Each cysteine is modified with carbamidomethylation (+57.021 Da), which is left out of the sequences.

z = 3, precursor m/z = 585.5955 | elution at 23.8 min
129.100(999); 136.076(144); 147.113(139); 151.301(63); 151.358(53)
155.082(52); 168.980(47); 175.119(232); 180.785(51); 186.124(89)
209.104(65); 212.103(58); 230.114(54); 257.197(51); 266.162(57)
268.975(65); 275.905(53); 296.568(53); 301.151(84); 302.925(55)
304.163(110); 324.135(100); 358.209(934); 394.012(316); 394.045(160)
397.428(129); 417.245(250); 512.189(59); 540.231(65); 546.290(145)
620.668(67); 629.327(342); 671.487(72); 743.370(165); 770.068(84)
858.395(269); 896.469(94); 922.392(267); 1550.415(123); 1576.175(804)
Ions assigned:
- 175.119: y1
- 304.163: y2
- 417.245: y3
- 546.290: y4
- 922.392: y7
- 186.124: b2
- 301.151: b3
- 629.327: y5-CH4SO
- 743.370: y6-CH4SO
- 858.395: y7-CH4SO
Putative IDs: {"GKDGVGATM(ox)DNM(ox)ELER": 0.90}
Molecular formula: C68H115N21O29S2; Precursor mass error: +2.0 ppm; Matched intensity: 28%; Bonds covered: 7 of 15; Neutral mass: 1753.765 Da; Residues the ladder does not order: G1-K2, G4-M9, D10-M12

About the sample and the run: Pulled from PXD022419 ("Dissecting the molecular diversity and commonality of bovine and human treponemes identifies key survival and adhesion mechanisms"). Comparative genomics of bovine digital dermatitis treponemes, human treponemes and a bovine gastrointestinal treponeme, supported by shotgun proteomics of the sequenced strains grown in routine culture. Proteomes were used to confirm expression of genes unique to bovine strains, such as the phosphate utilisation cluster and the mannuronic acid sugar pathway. The proteins underwent trypsin digestion. Spectrometer: Q Exactive.